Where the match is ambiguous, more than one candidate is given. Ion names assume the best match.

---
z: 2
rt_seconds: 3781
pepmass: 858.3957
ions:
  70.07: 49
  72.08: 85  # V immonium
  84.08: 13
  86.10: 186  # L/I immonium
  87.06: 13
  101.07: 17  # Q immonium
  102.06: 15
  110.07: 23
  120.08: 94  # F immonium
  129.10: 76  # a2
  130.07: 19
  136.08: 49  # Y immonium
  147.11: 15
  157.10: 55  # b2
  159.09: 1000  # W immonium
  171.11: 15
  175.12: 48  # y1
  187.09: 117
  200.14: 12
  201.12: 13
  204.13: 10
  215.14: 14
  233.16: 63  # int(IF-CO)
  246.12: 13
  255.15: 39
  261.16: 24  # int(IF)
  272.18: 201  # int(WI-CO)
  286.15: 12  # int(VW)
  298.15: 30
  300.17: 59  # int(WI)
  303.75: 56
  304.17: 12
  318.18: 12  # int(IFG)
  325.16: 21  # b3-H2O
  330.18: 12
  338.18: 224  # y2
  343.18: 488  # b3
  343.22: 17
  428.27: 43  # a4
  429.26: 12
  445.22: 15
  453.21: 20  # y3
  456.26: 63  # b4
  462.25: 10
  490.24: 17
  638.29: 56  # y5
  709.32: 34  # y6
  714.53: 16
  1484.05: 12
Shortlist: {"GVWIFGTDMAGQDYR": "99%"}
Monoisotopic mass: 1714.7773 Da
Mass error: -0.3 ppm
Share of listed intensity explained: 83%
From protein: rRNA methylase (FTRO_0070710, A0A3F3H4F4)
Position in protein: 173-187
Neutral mass: 1714.777 Da
Residues the ladder does not order: G1-V2, F5-M9, G11-Q12

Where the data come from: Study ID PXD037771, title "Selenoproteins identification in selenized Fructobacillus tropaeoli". Organism: Fructobacillus tropaeoli. Recorded for this sample: strain: CRL 2034; material: cell-free extract; medium: MRSf; time: 24 h growth; extract: size-exclusion chromatography selenium peak fraction, trypsin digest. The proteins were cleaved with trypsin. For these measurements the instrument was Q Exactive HF and fragmentation was done by HCD.